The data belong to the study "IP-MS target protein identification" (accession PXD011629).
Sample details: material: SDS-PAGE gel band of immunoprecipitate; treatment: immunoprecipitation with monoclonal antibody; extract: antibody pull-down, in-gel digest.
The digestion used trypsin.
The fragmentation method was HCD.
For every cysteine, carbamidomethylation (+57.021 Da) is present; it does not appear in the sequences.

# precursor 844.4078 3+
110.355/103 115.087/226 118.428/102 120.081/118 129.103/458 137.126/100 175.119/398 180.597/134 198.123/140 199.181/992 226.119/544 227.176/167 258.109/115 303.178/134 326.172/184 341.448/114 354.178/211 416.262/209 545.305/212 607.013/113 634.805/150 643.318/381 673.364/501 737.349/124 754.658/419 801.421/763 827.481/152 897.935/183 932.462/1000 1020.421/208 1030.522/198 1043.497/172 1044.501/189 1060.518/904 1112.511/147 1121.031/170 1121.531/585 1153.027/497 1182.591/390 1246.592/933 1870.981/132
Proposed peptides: unassigned